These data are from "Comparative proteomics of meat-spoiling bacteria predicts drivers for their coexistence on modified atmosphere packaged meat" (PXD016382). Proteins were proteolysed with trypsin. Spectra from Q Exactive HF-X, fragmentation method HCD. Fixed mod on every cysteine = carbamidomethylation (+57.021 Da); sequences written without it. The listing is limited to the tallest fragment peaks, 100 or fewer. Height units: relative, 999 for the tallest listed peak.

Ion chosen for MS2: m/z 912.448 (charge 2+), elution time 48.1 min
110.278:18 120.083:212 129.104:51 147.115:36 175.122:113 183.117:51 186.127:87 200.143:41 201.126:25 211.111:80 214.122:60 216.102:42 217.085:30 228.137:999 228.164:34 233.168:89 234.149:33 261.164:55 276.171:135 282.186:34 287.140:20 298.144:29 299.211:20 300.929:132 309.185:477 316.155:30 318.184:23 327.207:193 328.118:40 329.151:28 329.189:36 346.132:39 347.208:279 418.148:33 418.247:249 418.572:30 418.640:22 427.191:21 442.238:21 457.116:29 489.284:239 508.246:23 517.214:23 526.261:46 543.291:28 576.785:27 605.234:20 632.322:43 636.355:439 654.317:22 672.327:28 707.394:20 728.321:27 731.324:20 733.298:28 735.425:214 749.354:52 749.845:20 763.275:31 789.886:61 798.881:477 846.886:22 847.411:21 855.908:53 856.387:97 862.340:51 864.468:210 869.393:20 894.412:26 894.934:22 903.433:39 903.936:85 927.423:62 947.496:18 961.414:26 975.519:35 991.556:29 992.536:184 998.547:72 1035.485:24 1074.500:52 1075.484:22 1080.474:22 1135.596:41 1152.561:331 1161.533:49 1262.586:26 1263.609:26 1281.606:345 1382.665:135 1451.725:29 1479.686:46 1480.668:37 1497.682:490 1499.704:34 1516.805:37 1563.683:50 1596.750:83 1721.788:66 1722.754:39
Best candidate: INVN(+0.98)TECQEVFAAATR
Confidence: 99%
Modified residues: deamidation on N4; Elemental formula: C76H122N22O28S; Calculated monoisotopic mass: 1822.8520 Da; Intensity explained: 70%; Backbone bonds with an ion: 15 of 15; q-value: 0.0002; Measured neutral mass: 1822.881 Da; Order not shown by the fragments: none
Ions assigned:
imm(F) 120.083
y1 175.122
int NV-CO 186.127
a2 200.143
b2-NH3 211.111
int NV 214.122
int N(+0.98)T 217.085
b2 228.137
y2 276.171
int VN(+0.98)T-H2O 298.144
a3 299.211
int VN(+0.98)T 316.155
int VFA 318.184
b3 327.207
int N(+0.98)TE-H2O 328.118
int NVN(+0.98) 329.151
int N(+0.98)TE 346.132
y3 347.208
int ECQ 418.148
y4 418.247
b4 442.238
y5 489.284
int CQEV 517.214
b5-NH3 526.261
y10^2+ 576.785
y6 636.355
b6-H2O 654.317
b6 672.327
y7 735.425
y14^2+ 798.881
y15^2+ 855.908
y8 864.468
precursor-H2O^2+ 903.433
precursor-NH3^2+ 903.936
y9 992.536
y10 1152.561
y11 1281.606
y12 1382.665
y13-NH3 1480.668
y13 1497.682
y14 1596.750